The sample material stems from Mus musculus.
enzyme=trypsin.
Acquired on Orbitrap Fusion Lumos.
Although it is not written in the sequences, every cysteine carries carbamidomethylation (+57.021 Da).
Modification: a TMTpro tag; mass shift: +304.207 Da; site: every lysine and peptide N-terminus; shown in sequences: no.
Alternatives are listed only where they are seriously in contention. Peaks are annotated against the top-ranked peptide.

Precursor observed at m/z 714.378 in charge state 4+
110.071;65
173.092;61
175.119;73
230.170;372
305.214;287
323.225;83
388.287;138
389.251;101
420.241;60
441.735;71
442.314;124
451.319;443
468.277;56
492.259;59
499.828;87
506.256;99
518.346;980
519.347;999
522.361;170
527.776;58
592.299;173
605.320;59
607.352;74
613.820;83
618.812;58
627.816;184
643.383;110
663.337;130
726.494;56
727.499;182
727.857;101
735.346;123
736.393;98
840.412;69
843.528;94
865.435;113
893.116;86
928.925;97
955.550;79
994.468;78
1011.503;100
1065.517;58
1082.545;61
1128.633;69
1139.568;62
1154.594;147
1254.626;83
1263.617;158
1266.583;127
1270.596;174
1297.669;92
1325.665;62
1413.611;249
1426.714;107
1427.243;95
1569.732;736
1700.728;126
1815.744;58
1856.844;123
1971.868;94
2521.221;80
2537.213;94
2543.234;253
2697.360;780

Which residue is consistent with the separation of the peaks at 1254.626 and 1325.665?
Taking the difference yields 71.039, in agreement with alanine (A), residue mass 71.037.

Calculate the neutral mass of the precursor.
Neutral mass: 2853.483 Da; formula: (m/z − 1.00728) × 4.

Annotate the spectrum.
451.32 y1
442.31 y2^2
499.83 y3^2
643.38 y6^2
468.28 b1
441.74 b4^2
1011.50 b5
506.26 b5^2
1082.55 b6
592.30 b7^2
1254.63 b8
627.82 b8^2
1325.67 b9
663.34 b9^2
727.86 b10^2
1569.73 b11
1856.84 b14
928.93 b14^2
1971.87 b15
607.35 b2-NH3
736.39 b3-NH3
865.44 b4-NH3
1065.52 b6-NH3
618.81 b8-H2O^2
1297.67 a9
305.21 cleaved tag

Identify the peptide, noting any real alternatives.
YREEEATAAEDTADDKK
Confidence in the match: 0.99

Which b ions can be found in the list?
b1, b4, b5, b6, b7, b8, b9, b10, b11, b14 and b15.